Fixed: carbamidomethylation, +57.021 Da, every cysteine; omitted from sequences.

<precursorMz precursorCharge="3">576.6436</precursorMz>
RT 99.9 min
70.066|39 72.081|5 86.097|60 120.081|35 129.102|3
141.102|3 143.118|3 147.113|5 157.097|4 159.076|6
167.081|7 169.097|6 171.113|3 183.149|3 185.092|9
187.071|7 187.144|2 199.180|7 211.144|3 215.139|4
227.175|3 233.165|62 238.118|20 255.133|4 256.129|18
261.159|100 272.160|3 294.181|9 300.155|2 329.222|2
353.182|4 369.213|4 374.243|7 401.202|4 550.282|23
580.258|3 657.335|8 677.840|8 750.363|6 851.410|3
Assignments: [(147.113, "y1 +K"), (294.181, "y2 +F"), (657.335, "y5 +PHE"), (550.282, "y9^2"), (677.840, "y12^2 +PSA"), (261.159, "b2 +FL"), (374.243, "b3 +L"), (129.102, "y1-H2O"), (233.165, "a2"), (141.102, "int. AP-CO"), (157.097, "int. PS-CO"), (159.076, "int. SA"), (167.081, "int. PS-H2O"), (169.097, "int. AP"), (183.149, "int. LP-CO"), (185.092, "int. PS"), (199.180, "int. LL-CO"), (211.144, "int. LP"), (227.175, "int. LL"), (238.118, "int. PSA-H2O"), (256.129, "int. PSA"), (353.182, "int. PSAP"), (369.213, "int. LPSA"), (70.066, "P immonium"), (86.097, "L/I immonium"), (120.081, "F immonium")]
Peptide candidates:
* FLLPSAPPTFPHEFK | 90%
PTMs: none | Calculated monoisotopic mass: 1726.9083 Da | Error: +0.4 ppm | Intensity explained: 90% | Protein: Glucose-6-phosphate 1-epimerase (CNAG_07559, J9VQU0) | Location: 106-120 | Organism: Cryptococcus neoformans | Precursor neutral mass: 1726.909 Da | Residues the ladder does not order: F1-L2, P4-A6, P7-F10, P11-E13

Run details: The sample was prepared from Cryptococcus neoformans VNI. Cells were broken by bead beating in lysis buffer and the cytoplasmic extract was cleaned on a concentrator gel. Proteins were reduced, alkylated and digested in-gel with trypsin. Label-free nanoLC-MS/MS was run on an EASY-nLC1000 with a Q Exactive HF. Sample conditions: strain: clinical isolate 2807 (VNI); material: cytoplasmic protein extract of yeast cells; medium: minimal medium. Digestion was done with trypsin. The data come from Q Exactive HF.